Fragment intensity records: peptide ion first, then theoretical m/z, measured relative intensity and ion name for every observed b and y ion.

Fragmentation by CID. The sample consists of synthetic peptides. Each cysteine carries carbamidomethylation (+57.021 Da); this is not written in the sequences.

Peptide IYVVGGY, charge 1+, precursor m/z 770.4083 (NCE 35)
<peaks>
657.324 (80) = y6
589.334 (999) = b6
532.313 (739) = b5
494.261 (519) = y5
475.292 (829) = b4
395.193 (849) = y4
376.223 (879) = b3
296.124 (100) = y3
277.155 (450) = b2
239.103 (120) = y2
</peaks>

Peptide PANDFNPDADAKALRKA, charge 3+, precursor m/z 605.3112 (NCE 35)
<peaks>
1269.691 (10) = y12
1155.648 (41) = y11
1128.459 (10) = b11
1058.595 (61) = y10
1057.422 (112) = b10
943.568 (102) = y9
942.395 (51) = b9
872.531 (184) = y8
871.358 (184) = b8
862.939 (326) = b16 2+
858.937 (703) = y16 2+
823.418 (866) = y15 2+
798.892 (255) = b15 2+
766.397 (398) = y14 2+
757.504 (296) = y7
756.331 (194) = b7
720.841 (133) = b14 2+
708.883 (999) = y13 2+
686.467 (143) = y6
664.299 (540) = b13 2+
659.278 (133) = b6
635.349 (326) = y12 2+
628.781 (61) = b12 2+
578.328 (438) = y11 2+
558.372 (428) = y5
545.235 (204) = b5
529.801 (214) = y10 2+
487.335 (204) = y4
472.288 (275) = y9 2+
436.769 (82) = y8 2+
398.167 (184) = b4
379.256 (347) = y7 2+
374.251 (51) = y3
343.737 (41) = y6 2+
283.140 (51) = b3
279.690 (31) = y5 2+
244.171 (10) = y4 2+
218.150 (41) = y2
</peaks>

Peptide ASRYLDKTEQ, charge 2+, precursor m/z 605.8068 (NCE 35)
<peaks>
1064.537 (270) = b9
935.495 (120) = b8
896.436 (70) = y7
834.447 (649) = b7
733.373 (30) = y6
706.352 (999) = b6
620.289 (130) = y5
591.325 (310) = b5
570.288 (100) = y9 2+
532.772 (799) = b9 2+
526.772 (20) = y8 2+
505.262 (390) = y4
478.241 (90) = b4
468.251 (170) = b8 2+
417.727 (80) = b7 2+
377.167 (120) = y3
315.178 (100) = b3
276.119 (50) = y2
</peaks>

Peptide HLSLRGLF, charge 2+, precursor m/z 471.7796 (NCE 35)
<peaks>
805.493 (290) = y7
777.473 (20) = b7
692.409 (999) = y6
605.377 (80) = y5
492.293 (20) = y4
389.240 (200) = b7 2+
338.182 (20) = b3
332.698 (20) = b6 2+
304.187 (30) = b5 2+
251.150 (539) = b2
166.086 (30) = y1
</peaks>

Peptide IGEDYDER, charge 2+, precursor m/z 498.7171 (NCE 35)
<peaks>
883.343 (999) = y7
826.321 (589) = y6
822.315 (20) = b7
697.279 (629) = y5
693.273 (450) = b6
582.252 (390) = y4
578.246 (50) = b5
442.175 (80) = y7 2+
419.188 (270) = y3
415.182 (250) = b4
413.664 (70) = y6 2+
304.162 (739) = y2
300.155 (130) = b3
291.630 (30) = y4 2+
175.119 (70) = y1
171.113 (170) = b2
</peaks>

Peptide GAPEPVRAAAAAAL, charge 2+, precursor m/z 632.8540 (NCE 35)
<peaks>
1062.569 (60) = b12
991.532 (100) = b11
920.495 (60) = b10
910.547 (50) = y10
849.458 (50) = b9
778.421 (20) = b8
714.426 (10) = y8
707.383 (20) = b7
604.343 (30) = y13 2+
568.825 (60) = y12 2+
567.307 (999) = b13 2+
558.325 (50) = y7
551.282 (20) = b6
531.788 (659) = b12 2+
496.270 (220) = b11 2+
487.287 (30) = y6
460.751 (20) = b10 2+
416.250 (30) = y5
355.161 (20) = b4
345.213 (10) = y4
274.176 (20) = y3
203.139 (10) = y2
</peaks>

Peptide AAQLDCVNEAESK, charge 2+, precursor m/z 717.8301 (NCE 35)
<peaks>
1288.547 (54) = b12
1201.515 (351) = b11
1164.520 (540) = y10
1072.473 (216) = b10
1051.436 (945) = y9
1001.436 (270) = b9
936.409 (621) = y8
872.393 (162) = b8
776.378 (351) = y7
758.350 (378) = b7
682.312 (513) = y12 2+
677.310 (756) = y6
659.282 (297) = b6
646.793 (999) = y11 2+
582.764 (189) = y10 2+
563.267 (216) = y5
526.222 (54) = y9 2+
499.251 (297) = b5
468.708 (27) = y8 2+
434.225 (297) = y4
388.693 (54) = y7 2+
384.224 (297) = b4
363.187 (135) = y3
339.159 (81) = y6 2+
271.140 (243) = b3
234.145 (135) = y2
</peaks>

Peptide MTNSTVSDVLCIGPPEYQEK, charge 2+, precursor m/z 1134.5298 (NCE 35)
<peaks>
1992.904 (20) = b18
1864.846 (20) = b17
1834.889 (20) = y16
1733.841 (50) = y15
1701.782 (30) = b16
1634.773 (240) = y14
1547.741 (100) = y13
1432.714 (100) = y12
1378.634 (150) = b13
1333.646 (300) = y11
1321.613 (200) = b12
1220.562 (430) = y10
1208.529 (60) = b11
1069.010 (10) = y19 2+
1060.531 (200) = y9
1048.498 (80) = b10
1018.486 (40) = y18 2+
961.464 (40) = y17 2+
947.447 (999) = y8
935.414 (40) = b9
917.948 (60) = y16 2+
890.425 (539) = y7
836.345 (30) = b8
793.373 (30) = y6
721.319 (10) = b7
634.286 (10) = b6
567.277 (50) = y4
404.214 (10) = y3
</peaks>